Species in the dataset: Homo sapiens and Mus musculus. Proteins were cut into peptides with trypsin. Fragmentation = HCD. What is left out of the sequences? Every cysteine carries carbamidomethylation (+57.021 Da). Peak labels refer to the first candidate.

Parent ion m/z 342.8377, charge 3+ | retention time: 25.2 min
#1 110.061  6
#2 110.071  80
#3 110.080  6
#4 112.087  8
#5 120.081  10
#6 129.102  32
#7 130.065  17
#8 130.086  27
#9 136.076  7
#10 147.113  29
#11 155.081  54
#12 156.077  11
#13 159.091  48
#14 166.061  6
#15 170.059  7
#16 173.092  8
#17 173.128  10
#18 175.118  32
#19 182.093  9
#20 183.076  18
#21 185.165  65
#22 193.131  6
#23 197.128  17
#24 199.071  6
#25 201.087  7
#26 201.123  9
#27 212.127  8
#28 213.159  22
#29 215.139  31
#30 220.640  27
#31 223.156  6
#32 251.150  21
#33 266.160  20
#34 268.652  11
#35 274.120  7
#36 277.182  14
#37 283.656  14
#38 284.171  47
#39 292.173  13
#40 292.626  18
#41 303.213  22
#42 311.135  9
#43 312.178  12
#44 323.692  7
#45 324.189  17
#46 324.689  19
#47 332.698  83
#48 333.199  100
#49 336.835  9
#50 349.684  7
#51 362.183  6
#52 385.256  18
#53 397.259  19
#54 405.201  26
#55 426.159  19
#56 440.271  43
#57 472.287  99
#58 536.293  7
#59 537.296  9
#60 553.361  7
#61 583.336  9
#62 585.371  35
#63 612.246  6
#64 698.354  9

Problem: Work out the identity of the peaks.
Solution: 147.113 = y1 +K, 284.171 = y2 +H, 397.259 = y3 +L, 583.336 = y4 +W, 292.173 = y4^2, 698.354 = y5 +D, 349.684 = y5^2, 129.102 = y1-H2O, 130.086 = y1-NH3, 266.160 = y2-H2O, 283.656 = y4-NH3^2, 405.201 = y6-H2O^2, 182.093 = b2-H2O, 183.076 = b2-NH3, 311.135 = b3-H2O, 426.159 = b4-H2O, 612.246 = b5-H2O, 336.835 = prec-H2O^3, 110.071 = imm. H, 159.091 = imm. W

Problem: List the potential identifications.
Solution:
  QAEDWLHK	firm

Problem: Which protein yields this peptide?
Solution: Elongation factor Ts, mitochondrial (Tsfm, Q9CZR8, Mus musculus), residues 76 to 83.

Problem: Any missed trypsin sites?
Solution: No, none.

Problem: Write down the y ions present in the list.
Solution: y1, y2, y3, y4 and y5.